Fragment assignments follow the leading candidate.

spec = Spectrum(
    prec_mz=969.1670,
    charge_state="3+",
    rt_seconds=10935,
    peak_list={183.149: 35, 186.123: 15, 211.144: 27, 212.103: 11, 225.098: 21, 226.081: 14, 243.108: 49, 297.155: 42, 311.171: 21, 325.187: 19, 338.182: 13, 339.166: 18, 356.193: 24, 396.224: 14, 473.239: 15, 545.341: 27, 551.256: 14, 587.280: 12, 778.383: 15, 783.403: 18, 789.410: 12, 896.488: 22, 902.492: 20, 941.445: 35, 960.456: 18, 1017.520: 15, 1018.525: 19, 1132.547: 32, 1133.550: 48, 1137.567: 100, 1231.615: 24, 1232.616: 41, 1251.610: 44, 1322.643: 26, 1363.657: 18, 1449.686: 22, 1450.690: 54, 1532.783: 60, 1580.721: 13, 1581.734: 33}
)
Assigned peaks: 212.103 [b2], 297.155 [int. PAQ], 311.171 [int. NPV], 325.187 [b3], 396.224 [int. PLAN], 473.239 [int. PIFD], 551.256 [y4], 587.280 [b5], 778.383 [y6], 783.403 [b7-18], 896.488 [b8-18], 941.445 [y7], 1137.567 [y9], 1251.610 [y10], 1322.643 [y11], 1532.783 [y13]
Interpretation: NPIFDLTLYPAQPLANPVYNINFDR 0.90
PTMs: none; Formula: C136H201N33O38; Theoretical neutral mass: 2904.4810 Da; Explained intensity: 43%; From protein: Uncharacterized protein (CT1804, Q8KBI3); Residues: 146-170; Species: Chlorobaculum tepidum; Measured neutral mass: 2904.479 Da; Specificity: one end was not made by the enzyme; Order not shown by the fragments: N1-P2, F4-D5, L6-Q12, P13-L14, P17-V18, N20-I21, N22-R25

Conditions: The sample was prepared from Chlorobaculum tepidum TLS. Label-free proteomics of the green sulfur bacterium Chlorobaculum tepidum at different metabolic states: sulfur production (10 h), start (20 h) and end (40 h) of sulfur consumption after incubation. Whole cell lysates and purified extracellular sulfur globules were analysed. The proteins were cleaved with trypsin. The technique used to fragment the peptides was HCD.